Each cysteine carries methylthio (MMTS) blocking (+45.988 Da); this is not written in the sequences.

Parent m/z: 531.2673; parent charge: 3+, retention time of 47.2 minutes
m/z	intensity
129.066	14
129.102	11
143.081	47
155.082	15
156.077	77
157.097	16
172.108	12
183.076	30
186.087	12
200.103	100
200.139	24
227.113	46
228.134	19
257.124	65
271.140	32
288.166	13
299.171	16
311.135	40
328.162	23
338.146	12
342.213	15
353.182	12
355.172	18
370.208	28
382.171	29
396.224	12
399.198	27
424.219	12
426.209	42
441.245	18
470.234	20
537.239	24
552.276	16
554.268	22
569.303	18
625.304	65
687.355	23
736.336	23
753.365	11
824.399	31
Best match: AANLAQAQAQAQAQAH - 99%
Chemical formula: C65H106N24O23 | Monoisotopic mass: 1590.7863 Da | Error: -3.9 ppm | Measured neutral mass: 1590.780 Da | Specificity: one end was not made by the enzyme | Order not shown by the fragments: A7-Q8
Fragment ions: int. AQ = 200.103 | y1 = 156.077 | b3 = 257.124 | y6 = 625.304 | b2 = 143.081 | y2 = 227.113 | y4 = 426.209 | int. AQA = 271.140 | y8 = 824.399 | b4 = 370.208 | int. AQAQ = 399.198 | int. NL-CO = 200.139 | y5-NH3 = 537.239 | y7-NH3 = 736.336 | int. QAQ = 328.162 | y5 = 554.268 | int. NL = 228.134 | y3 = 355.172 | b6 = 569.303 | b5 = 441.245 | b6-NH3 = 552.276 | int. ANL = 299.171 | a4 = 342.213 | b5-NH3 = 424.219 | y3-NH3 = 338.146 | int. AN = 186.087 | b4-NH3 = 353.182 | int. AQ-CO = 172.108 | y7 = 753.365

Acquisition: Sample species: Marchantia polymorpha. Digestion protease: trypsin. The instrument in this experiment was Orbitrap Exploris 480; ions were fragmented by HCD.